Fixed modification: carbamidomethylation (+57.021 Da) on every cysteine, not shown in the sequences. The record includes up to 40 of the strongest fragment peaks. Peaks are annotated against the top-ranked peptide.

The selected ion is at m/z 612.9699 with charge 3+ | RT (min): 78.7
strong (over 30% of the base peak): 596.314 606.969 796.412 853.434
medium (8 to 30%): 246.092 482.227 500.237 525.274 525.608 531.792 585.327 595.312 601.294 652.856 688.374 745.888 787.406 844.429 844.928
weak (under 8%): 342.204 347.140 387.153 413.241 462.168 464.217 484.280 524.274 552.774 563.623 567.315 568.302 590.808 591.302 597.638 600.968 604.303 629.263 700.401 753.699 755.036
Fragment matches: y9^2+ = 531.792, y10^2+ = 596.314, y11^2+ = 652.856, y12^2+ = 688.374, y13^2+ = 745.888, y14^2+ = 796.412, y15^2+ = 853.434, b2 = 246.092, b3 = 347.140, b4 = 462.168, y14-H2O^2+ = 787.406, y15-H2O^2+ = 844.429, y15-NH3^2+ = 844.928, b6-NH3 = 629.263, precursor-H2O^3+ = 606.969
Call: MNTDAIESMVRDVLSR (0.90)
Formula: C74H129N23O27S2; Calculated monoisotopic mass: 1835.8870 Da; Backbone bonds with an ion: 7 of 15; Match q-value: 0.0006; Measured neutral mass: 1835.888 Da; Order taken from the database: S8-R16

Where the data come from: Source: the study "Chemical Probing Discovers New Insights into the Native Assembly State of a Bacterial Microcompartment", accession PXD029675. The sample derives from Salmonella enterica subsp. enterica serovar Typhimurium str. LT2. Conditions of this sample: strain: LT2; treatment: DSSO cross-linker. Protease used: trypsin. Note that the data were acquired on Orbitrap Fusion Lumos with CID fragmentation.